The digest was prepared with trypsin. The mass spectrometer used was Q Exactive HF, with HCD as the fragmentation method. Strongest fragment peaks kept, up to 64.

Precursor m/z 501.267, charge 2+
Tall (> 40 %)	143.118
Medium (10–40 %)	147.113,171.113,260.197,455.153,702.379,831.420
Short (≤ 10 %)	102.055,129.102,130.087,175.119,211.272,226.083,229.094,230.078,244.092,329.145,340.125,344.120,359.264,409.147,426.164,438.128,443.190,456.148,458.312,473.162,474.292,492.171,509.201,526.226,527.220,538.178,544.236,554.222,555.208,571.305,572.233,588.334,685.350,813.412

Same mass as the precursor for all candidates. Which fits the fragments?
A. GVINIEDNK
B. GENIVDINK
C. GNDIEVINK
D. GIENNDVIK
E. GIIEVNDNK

D, which is GIENNDVIK.

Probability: 99%
Peak annotations:
102.055	imm E
129.102	y1-H2O
130.087	y1-NH3
143.118	a2
147.113	y1
171.113	b2
226.083	int. EN-H2O
229.094	int. NN
230.078	int. ND
244.092	int. EN
260.197	y2
329.145	int. NDV
344.120	int. NND
359.264	y3
443.190	int. NNDV
473.162	int. ENND
474.292	y4
571.305	y5-NH3
588.334	y5
685.350	y6-NH3
702.379	y6
813.412	y7-H2O
831.420	y7